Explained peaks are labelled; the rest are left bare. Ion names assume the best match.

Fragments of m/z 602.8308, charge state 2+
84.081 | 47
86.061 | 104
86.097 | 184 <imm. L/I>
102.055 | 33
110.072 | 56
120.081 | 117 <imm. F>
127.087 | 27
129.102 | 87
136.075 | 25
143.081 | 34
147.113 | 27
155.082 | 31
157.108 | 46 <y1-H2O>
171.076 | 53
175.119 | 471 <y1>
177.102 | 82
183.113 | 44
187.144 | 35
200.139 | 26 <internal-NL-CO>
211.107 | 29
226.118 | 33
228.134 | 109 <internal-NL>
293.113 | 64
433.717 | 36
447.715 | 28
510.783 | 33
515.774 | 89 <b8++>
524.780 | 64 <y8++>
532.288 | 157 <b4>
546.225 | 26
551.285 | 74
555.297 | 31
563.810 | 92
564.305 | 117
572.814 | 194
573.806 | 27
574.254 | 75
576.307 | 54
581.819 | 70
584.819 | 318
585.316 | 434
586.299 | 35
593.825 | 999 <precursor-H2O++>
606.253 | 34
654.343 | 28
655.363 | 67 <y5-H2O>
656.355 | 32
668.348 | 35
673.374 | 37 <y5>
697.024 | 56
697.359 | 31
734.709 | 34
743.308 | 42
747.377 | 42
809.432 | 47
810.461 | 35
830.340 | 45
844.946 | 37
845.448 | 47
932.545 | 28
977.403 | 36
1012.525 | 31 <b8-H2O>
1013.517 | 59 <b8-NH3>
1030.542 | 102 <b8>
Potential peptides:
  RFIDNLRDR - fairly high, 85%
Calculated mass: 1203.6473 Da | Precursor error: -0.2 ppm | Matched intensity: 45% | Bonds covered: 3 of 8 | Source protein: Collagen alpha-1(VI) chain (COL6A1, P12109) | Position in protein: 68-76 | Organism: Homo sapiens | Measured neutral mass: 1203.647 Da

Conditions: The sample analysed here came from Homo sapiens. Sample details: material: healthy skin; clinical group: healthy volunteer. The enzyme used for digestion was trypsin. The instrument was Q Exactive, and the fragmentation method was HCD.